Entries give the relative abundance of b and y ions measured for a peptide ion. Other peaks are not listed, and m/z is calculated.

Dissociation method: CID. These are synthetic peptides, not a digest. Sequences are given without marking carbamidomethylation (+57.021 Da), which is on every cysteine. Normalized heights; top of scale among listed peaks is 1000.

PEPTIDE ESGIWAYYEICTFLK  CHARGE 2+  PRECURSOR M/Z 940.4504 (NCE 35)
274.103 ... 7 b3
387.187 ... 97 b4
407.265 ... 150 y3
508.313 ... 565 y4
537.270 ... 21 y8++
573.267 ... 153 b5
644.304 ... 231 b6
654.321 ... 8 y10++
668.344 ... 382 y5
747.360 ... 195 y11++
781.428 ... 450 y6
803.902 ... 39 y12++
807.367 ... 238 b7
832.413 ... 47 y13++
875.929 ... 35 y14++
910.470 ... 543 y7
970.430 ... 140 b8
1073.534 ... 899 y8
1099.473 ... 193 b9
1212.557 ... 202 b10
1236.597 ... 1000 y9
1307.634 ... 876 y10
1372.588 ... 367 b11
1473.635 ... 124 b12
1493.713 ... 574 y11
1606.797 ... 17 y12
1620.704 ... 57 b13
1663.819 ... 11 y13
1733.788 ... 90 b14

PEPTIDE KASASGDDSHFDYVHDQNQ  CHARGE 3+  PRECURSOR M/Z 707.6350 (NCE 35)
200.139 ... 1 b2
223.124 ... 3 b5++
261.119 ... 50 y2
287.171 ... 13 b3
309.148 ... 5 b7++
321.136 ... 8 y5++
358.208 ... 33 b4
389.178 ... 30 y3
410.178 ... 14 b9++
445.241 ... 11 b5
452.201 ... 19 y7++
478.707 ... 146 b10++
502.262 ... 27 b6
504.205 ... 53 y4
509.715 ... 14 y8++
552.241 ... 84 b11++
583.249 ... 28 y9++
609.755 ... 220 b12++
617.289 ... 146 b7
641.264 ... 217 y5
651.779 ... 67 y10++
691.286 ... 115 b13++
695.295 ... 395 y11++
732.316 ... 459 b8
740.332 ... 155 y6
740.821 ... 155 b14++
752.808 ... 114 y12++
809.350 ... 266 b15++
810.321 ... 120 y13++
819.348 ... 58 b9
838.832 ... 58 y14++
866.864 ... 183 b16++
882.348 ... 95 y15++
903.396 ... 116 y7
917.867 ... 43 y16++
930.893 ... 414 b17++
956.407 ... 75 b10
961.383 ... 263 y17++
987.914 ... 1000 b18++
996.901 ... 442 y18++
1018.422 ... 130 y8
1103.475 ... 10 b11
1165.491 ... 108 y9
1218.502 ... 13 b12
1302.550 ... 5 y10
1381.566 ... 5 b13
1389.582 ... 11 y11
1480.634 ... 20 b14
1504.609 ... 12 y12
1617.693 ... 1 b15
1676.657 ... 3 y14
1732.720 ... 4 b16

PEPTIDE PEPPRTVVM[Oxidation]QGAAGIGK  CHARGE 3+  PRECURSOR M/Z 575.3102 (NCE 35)
204.134 ... 71 y2
223.142 ... 3 y5++
227.103 ... 1000 b2
287.171 ... 4 y7++
289.158 ... 6 b5++
317.218 ... 31 y3
324.155 ... 34 b3
351.201 ... 31 y8++
374.240 ... 82 y4
389.216 ... 42 b7++
421.208 ... 10 b4
424.718 ... 174 y9++
438.751 ... 59 b8++
445.277 ... 96 y5
474.253 ... 88 y10++
512.268 ... 118 b9++
516.314 ... 104 y6
523.787 ... 54 y11++
573.336 ... 5 y7
604.808 ... 74 b11++
640.327 ... 70 b12++
652.361 ... 77 y13++
675.845 ... 45 b13++
700.888 ... 749 y14++
701.394 ... 749 y8
704.356 ... 167 b14++
760.898 ... 149 b15++
777.425 ... 50 b7
789.409 ... 83 b16++
848.429 ... 69 y9
876.494 ... 64 b8
947.498 ... 34 y10
1023.529 ... 22 b9
1046.566 ... 12 y11
1147.614 ... 11 y12
1151.588 ... 2 b10
1303.715 ... 2 y13

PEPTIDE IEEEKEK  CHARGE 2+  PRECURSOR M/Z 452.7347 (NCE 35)
147.113 ... 48 y1
243.134 ... 323 b2
267.150 ... 10 y4++
276.155 ... 63 y2
372.177 ... 72 b3
396.193 ... 133 y6++
404.250 ... 187 y3
501.219 ... 74 b4
533.293 ... 184 y4
629.314 ... 41 b5
662.336 ... 1000 y5
758.357 ... 87 b6
791.378 ... 321 y6

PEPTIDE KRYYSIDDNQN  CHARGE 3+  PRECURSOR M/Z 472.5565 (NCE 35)
133.061 ... 3 y1
143.105 ... 1 b2++
261.119 ... 10 y2
285.203 ... 3 b2
306.169 ... 4 b4++
349.685 ... 8 b5++
375.162 ... 5 y3
406.227 ... 42 b6++
448.267 ... 11 b3
463.740 ... 157 b7++
490.189 ... 2 y4
521.254 ... 54 b8++
578.275 ... 99 b9++
605.216 ... 5 y5
611.330 ... 3 b4
642.304 ... 1000 b10++
644.284 ... 67 y10++
698.362 ... 5 b5
718.300 ... 5 y6
805.332 ... 1 y7
811.446 ... 3 b6
926.473 ... 1 b7
968.396 ... 1 y8
1041.500 ... 1 b8
1155.543 ... 1 b9

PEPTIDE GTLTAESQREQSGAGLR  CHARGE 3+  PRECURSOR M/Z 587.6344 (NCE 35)
173.116 ... 1 y3++
175.119 ... 6 y1
237.145 ... 1 y5++
272.160 ... 17 b3
288.203 ... 9 y2
344.690 ... 7 y7++
345.224 ... 66 y3
373.208 ... 122 b4
409.212 ... 19 y8++
416.262 ... 46 y4
444.245 ... 89 b5
473.283 ... 278 y5
487.262 ... 235 y9++
537.265 ... 215 b10++
551.292 ... 117 y10++
560.315 ... 279 y6
573.288 ... 103 b6
594.808 ... 471 y11++
601.294 ... 205 b11++
644.810 ... 135 b12++
659.329 ... 640 y12++
660.320 ... 411 b7
673.321 ... 34 b13++
688.374 ... 136 y7
694.847 ... 1000 y13++
708.839 ... 36 b14++
737.350 ... 57 b15++
745.371 ... 673 y14++
788.378 ... 55 b8
793.892 ... 56 b16++
801.913 ... 318 y15++
817.416 ... 89 y8
852.437 ... 2 y16++
944.480 ... 12 b9
973.517 ... 1 y9
1073.522 ... 18 b10
1201.581 ... 1 b11

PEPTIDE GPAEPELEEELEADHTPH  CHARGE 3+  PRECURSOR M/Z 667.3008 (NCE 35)
226.119 ... 23 b3
246.122 ... 2 y4++
253.130 ... 6 y2
303.635 ... 1 y5++
339.154 ... 3 y6++
354.177 ... 6 y3
355.161 ... 88 b4
403.675 ... 1 y7++
452.214 ... 2 b5
460.217 ... 6 y8++
491.236 ... 6 y4
524.738 ... 3 y9++
581.257 ... 3 b6
589.260 ... 8 y10++
606.263 ... 7 y5
653.781 ... 7 y11++
677.300 ... 7 y6
694.341 ... 2 b7
710.323 ... 16 y12++
774.844 ... 19 y13++
806.343 ... 9 y7
823.371 ... 666 y14++
823.383 ... 666 b8
823.863 ... 1000 b15++
874.386 ... 5 b16++
887.892 ... 166 y15++
919.427 ... 6 y8
922.913 ... 7 b17++
923.411 ... 251 y16++
952.426 ... 1 b9
1048.469 ... 3 y9
1081.468 ... 4 b10
1177.512 ... 2 y10
1194.552 ... 1 b11
1306.555 ... 2 y11
1323.595 ... 1 b12
1394.632 ... 3 b13
1419.639 ... 1 y12
1509.659 ... 1 b14

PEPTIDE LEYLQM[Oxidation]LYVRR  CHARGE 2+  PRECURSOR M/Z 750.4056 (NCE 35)
243.134 ... 63 b2
331.220 ... 29 y2
406.197 ... 139 b3
427.239 ... 8 y6++
430.288 ... 18 y3
491.269 ... 63 y7++
519.281 ... 52 b4
547.811 ... 29 y8++
593.352 ... 46 y4
629.342 ... 1000 y9++
647.340 ... 68 b5
663.350 ... 52 b10++
693.864 ... 27 y10++
706.436 ... 144 y5
794.375 ... 10 b6
853.471 ... 28 y6
907.459 ... 26 b7
981.530 ... 15 y7
1070.523 ... 36 b8
1094.614 ... 13 y8
1169.591 ... 25 b9
1257.677 ... 2 y9
1325.692 ... 173 b10